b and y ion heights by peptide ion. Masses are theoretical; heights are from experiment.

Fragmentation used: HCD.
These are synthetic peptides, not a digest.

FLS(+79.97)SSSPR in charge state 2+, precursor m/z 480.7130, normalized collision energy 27
175.119	58	y1
261.160	46	b2
272.172	13	y2
359.204	15	y3
407.179	18	y7 2+
428.158	12	b3
446.236	28	y4
533.268	49	y5
700.266	100	y6
813.350	5	y7

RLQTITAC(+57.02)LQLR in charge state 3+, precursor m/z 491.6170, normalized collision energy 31
175.119	27	y1
199.629	2	b3 2+
250.153	5	b4 2+
265.176	2	y4 2+
270.192	12	b2
288.203	15	y2
306.695	2	b5 2+
345.192	13	y5 2+
357.219	25	b6 2+
398.251	31	b3
416.262	41	y3
431.234	2	y7 2+
499.299	100	b4
529.346	61	y4
612.383	48	b5
689.376	98	y5
713.430	20	b6
760.413	71	y6
784.468	19	b7
861.461	98	y7
944.498	8	b8

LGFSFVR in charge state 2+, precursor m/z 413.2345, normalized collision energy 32
171.113	13	b2
175.119	18	y1
274.187	4	y2
421.256	16	y3
508.288	53	y4
655.356	36	y5
712.378	100	y6

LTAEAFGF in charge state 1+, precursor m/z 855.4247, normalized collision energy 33
166.086	30	y1
215.139	60	b2
223.108	67	y2
286.176	42	b3
370.176	54	y3
415.219	100	b4
486.256	91	b5
633.324	21	b6
641.293	7	y6
690.346	9	b7

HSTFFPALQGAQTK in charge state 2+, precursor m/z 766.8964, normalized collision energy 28
147.113	11	y1
225.098	64	b2
248.160	11	y2
326.146	8	b3
376.219	5	y3
447.256	3	y4
473.214	15	b4
504.278	20	y5
530.793	3	y10 2+
543.772	8	b10 2+
579.291	3	b11 2+
620.283	38	b5
632.336	11	y6
693.844	3	b13 2+
745.420	11	y7
788.373	6	b7
816.457	6	y8
901.457	8	b8
913.510	100	y9
1029.515	9	b9
1060.579	25	y10
1157.574	7	b11
1207.647	18	y11
1285.632	4	b12
1308.695	37	y12
1386.680	4	b13
1395.727	23	y13

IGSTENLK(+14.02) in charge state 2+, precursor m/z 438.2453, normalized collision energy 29
161.128	3	y1
171.113	15	b2
258.145	2	b3
274.213	3	y2
388.255	6	y3
517.298	7	y4
602.278	1	b6
618.346	10	y5
705.378	33	y6
762.399	100	y7